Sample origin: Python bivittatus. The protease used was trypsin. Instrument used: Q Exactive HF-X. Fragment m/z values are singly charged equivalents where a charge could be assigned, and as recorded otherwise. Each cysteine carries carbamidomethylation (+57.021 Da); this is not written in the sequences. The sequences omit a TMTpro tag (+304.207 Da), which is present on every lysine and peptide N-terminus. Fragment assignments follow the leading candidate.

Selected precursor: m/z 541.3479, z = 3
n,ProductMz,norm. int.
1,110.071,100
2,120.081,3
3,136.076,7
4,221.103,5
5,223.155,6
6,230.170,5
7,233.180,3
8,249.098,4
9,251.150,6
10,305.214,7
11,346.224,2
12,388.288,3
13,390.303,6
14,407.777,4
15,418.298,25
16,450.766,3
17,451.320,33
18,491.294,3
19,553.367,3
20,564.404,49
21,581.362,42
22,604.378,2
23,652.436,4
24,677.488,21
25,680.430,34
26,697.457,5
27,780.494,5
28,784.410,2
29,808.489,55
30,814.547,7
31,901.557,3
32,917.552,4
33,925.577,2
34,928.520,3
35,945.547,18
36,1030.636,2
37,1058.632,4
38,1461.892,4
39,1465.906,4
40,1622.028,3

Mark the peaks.
451.320 y1 +K
564.404 y2 +L
677.488 y3 +L
814.547 y4 +H
407.777 y4^2
418.298 b1 +I
581.362 b2 +Y
680.430 b3 +V
808.489 b4 +Q
945.547 b5 +H
1058.632 b6 +L
925.577 y5-NH3
928.520 b5-NH3
390.303 a1
553.367 a2
652.436 a3
780.494 a4
917.552 a5
1030.636 a6
1622.028 prec
223.155 int(HL-CO)
251.150 int(HL)
110.071 H immonium
136.076 Y immonium
305.214 tag ion

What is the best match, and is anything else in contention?
IYVQHLLK
Reliability: confident, 99%

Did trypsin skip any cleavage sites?
None present.

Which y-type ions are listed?
y1, y2, y3 and y4.